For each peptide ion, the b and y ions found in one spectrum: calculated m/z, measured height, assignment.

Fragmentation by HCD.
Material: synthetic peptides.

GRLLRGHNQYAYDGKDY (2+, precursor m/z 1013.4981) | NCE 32
214.130 (20) <b2>;
482.225 (30) <y4>;
596.399 (20) <b5>;
597.251 (20) <y5>;
598.326 (20) <b10++>;
633.844 (30) <b11++>;
715.376 (30) <b12++>;
760.315 (20) <y6>;
772.889 (999) <b13++>;
790.479 (10) <b7>;
801.400 (20) <b14++>;
831.352 (10) <y7>;
865.448 (100) <b15++>;
922.961 (549) <b16++>

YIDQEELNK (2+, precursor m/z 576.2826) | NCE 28
147.113 (20) <y1>;
261.156 (80) <y2>;
277.155 (140) <b2>;
374.240 (50) <y3>;
392.182 (40) <b3>;
494.751 (10) <y8++>;
503.282 (50) <y4>;
632.325 (80) <y5>;
760.384 (90) <y6>;
778.325 (10) <b6>;
875.411 (999) <y7>;
988.495 (130) <y8>

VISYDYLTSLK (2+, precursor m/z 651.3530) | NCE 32
147.113 (90) <y1>;
213.160 (310) <b2>;
260.197 (40) <y2>;
300.192 (50) <b3>;
347.229 (140) <y3>;
448.277 (210) <y4>;
561.361 (100) <y5>;
724.424 (180) <y6>;
839.451 (240) <y7>;
1002.514 (170) <y8>;
1089.546 (999) <y9>;
1202.630 (80) <y10>

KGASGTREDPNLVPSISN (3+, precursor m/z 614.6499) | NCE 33
133.061 (889) <y1>;
186.124 (20) <b2>;
220.093 (819) <y2>;
257.161 (20) <b3>;
333.177 (40) <y3>;
420.209 (10) <y4>;
451.720 (130) <b9++>;
500.246 (80) <b10++>;
517.262 (230) <y5>;
557.268 (490) <b11++>;
613.810 (999) <b12++>;
616.330 (10) <y6>;
663.344 (869) <b13++>;
711.870 (40) <b14++>;
755.386 (110) <b15++>;
811.928 (30) <b16++>;
902.433 (140) <b9>;
1113.528 (30) <b11>;
1226.612 (30) <b12>;
1325.681 (30) <b13>

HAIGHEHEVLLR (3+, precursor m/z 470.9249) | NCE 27
175.119 (230) <y1>;
209.103 (519) <b2>;
258.638 (120) <b5++>;
288.203 (60) <y2>;
322.187 (60) <b3>;
323.159 (150) <b6++>;
379.209 (70) <b4>;
383.732 (609) <y6++>;
391.688 (340) <b7++>;
401.287 (150) <y3>;
448.253 (150) <y7++>;
456.210 (300) <b8++>;
500.355 (380) <y4>;
505.744 (170) <b9++>;
516.268 (170) <b5>;
516.783 (140) <y8++>;
545.294 (400) <y9++>;
562.286 (120) <b10++>;
601.836 (999) <y10++>;
618.828 (30) <b11++>;
629.398 (629) <y5>;
637.354 (999) <y11++>;
645.310 (300) <b6>;
766.457 (330) <y6>;
895.500 (110) <y7>

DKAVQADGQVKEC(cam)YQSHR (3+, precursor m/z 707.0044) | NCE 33
175.119 (650) <y1>;
244.129 (555) <b2>;
312.178 (159) <y2>;
315.166 (682) <b3>;
399.210 (317) <y3>;
414.235 (333) <b4>;
425.685 (48) <y6++>;
527.268 (254) <y4>;
542.293 (95) <b5>;
554.254 (317) <y8++>;
603.788 (111) <y9++>;
613.330 (79) <b6>;
690.332 (285) <y5>;
696.328 (840) <y11++>;
728.357 (143) <b7>;
753.841 (285) <y12++>;
789.360 (729) <y13++>;
850.362 (650) <y6>;
853.389 (888) <y14++>;
902.923 (856) <y15++>;
913.437 (206) <b9>;
938.442 (999) <y16++>;
979.405 (809) <y7>;
1012.506 (79) <b10>;
1107.500 (587) <y8>;
1206.568 (222) <y9>;
1334.627 (48) <y10>;
1391.648 (32) <y11>

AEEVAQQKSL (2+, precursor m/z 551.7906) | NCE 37
132.102 (70) <y1>;
201.087 (999) <b2>;
219.134 (140) <y2>;
330.130 (440) <b3>;
347.229 (240) <y3>;
429.198 (60) <b4>;
475.287 (130) <y4>;
500.235 (30) <b5>;
603.346 (60) <y5>;
628.294 (20) <b6>;
674.383 (220) <y6>;
773.452 (70) <y7>;
902.494 (60) <y8>

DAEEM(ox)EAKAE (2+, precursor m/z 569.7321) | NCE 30
148.060 (505) <y1>;
187.071 (999) <b2>;
219.098 (606) <y2>;
316.114 (471) <b3>;
347.193 (629) <y3>;
347.657 (112) <y6++>;
412.179 (90) <y7++>;
418.230 (438) <y4>;
445.157 (146) <b4>;
547.272 (393) <y5>;
592.192 (90) <b5>;
694.308 (561) <y6>;
721.234 (135) <b6>;
792.272 (202) <b7>;
823.350 (584) <y7>;
952.393 (404) <y8>;
991.404 (101) <b9>

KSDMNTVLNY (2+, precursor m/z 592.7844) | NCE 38
182.081 (999) <y1>;
216.134 (54) <b2>;
288.626 (18) <b5++>;
296.124 (436) <y2>;
331.161 (200) <b3>;
339.150 (73) <b6++>;
409.208 (54) <y3>;
462.202 (182) <b4>;
576.245 (418) <b5>;
677.292 (890) <b6>;
776.361 (636) <b7>;
854.408 (18) <y7>;
889.445 (182) <b8>;
1003.488 (36) <b9>

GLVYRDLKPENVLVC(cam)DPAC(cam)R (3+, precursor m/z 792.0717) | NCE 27
503.239 (999) <y4>;
692.883 (333) <b12++>;
704.373 (222) <b6>;
715.332 (222) <y12++>;
749.425 (222) <b13++>;
778.297 (555) <y6>;
798.959 (333) <b14++>;
817.457 (222) <b7>;
835.921 (111) <y14++>;
877.365 (555) <y7>;
936.488 (777) <b16++>;
945.552 (444) <b8>;
990.450 (555) <y8>